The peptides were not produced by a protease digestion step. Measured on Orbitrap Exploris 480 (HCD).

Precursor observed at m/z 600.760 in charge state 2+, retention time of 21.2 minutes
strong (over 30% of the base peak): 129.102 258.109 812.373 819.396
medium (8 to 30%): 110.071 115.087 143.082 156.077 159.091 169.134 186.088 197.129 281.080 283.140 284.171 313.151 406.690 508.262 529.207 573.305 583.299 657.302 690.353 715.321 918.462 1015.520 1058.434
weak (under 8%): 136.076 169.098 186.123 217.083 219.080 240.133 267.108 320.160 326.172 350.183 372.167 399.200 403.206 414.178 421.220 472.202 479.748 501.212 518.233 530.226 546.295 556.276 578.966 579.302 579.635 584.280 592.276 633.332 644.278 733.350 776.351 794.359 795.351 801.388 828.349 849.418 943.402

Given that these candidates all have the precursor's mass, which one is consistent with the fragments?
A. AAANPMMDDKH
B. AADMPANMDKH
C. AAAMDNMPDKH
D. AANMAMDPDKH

B: AADMPANMDKH.

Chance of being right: 99%
Fragment ions: 110.071 (Imm-H); 115.087 (a2+); 143.082 (b2+); 156.077 (y1+); 169.098 (internal PA); 186.088 (internal AN); 258.109 (b3+); 283.140 (internal PAN); 284.171 (y2+); 399.200 (y3+); 406.690 (y7++); 414.178 (internal MPAN); 472.202 (y8++); 529.207 (internal PANMD); 644.278 (y5+); 657.302 (internal PANMDK); 715.321 (y6+); 794.359 (y7-H2O+); 795.351 (y7-NH3+); 812.373 (y7+); 943.402 (y8+); 1058.434 (y9+)